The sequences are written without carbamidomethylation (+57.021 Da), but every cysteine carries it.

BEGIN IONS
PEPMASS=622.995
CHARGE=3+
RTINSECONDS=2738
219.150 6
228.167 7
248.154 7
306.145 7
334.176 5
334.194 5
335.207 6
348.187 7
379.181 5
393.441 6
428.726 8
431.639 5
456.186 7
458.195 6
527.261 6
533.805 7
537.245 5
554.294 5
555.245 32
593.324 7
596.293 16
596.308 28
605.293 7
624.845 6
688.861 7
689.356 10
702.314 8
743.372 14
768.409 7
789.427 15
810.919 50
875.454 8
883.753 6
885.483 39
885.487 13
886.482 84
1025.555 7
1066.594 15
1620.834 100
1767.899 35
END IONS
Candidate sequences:
- VFSASTHAPLLFFTSGGK, 0.90
Share of listed intensity explained: 46%; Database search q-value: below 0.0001; Protein match: DNA gyrase subunit A (gyrA, A0A0H3C8L4); Residues: 581-598; Protein's organism: Caulobacter vibrioides; Order not fixed by the main ion series: A4-A8, P9-L10, F13-T14, S15-K18
Interpreted peaks: {"y4": 348.187, "y6": 596.308, "y7": 743.372, "y8++": 428.726, "y10": 1066.594, "y10++": 533.805, "y16": 1620.834, "y16++": 810.919, "y17": 1767.899, "b3": 334.176, "y17-H2O++": 875.454, "a2": 219.150, "int FSA": 306.145}

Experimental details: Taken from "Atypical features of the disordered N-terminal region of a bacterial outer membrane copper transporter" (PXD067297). The material is from Caulobacter vibrioides NA1000. Sample details: strain: NA1000; medium: PYE. The sample was digested using trypsin. Which instrument? timsTOF Pro.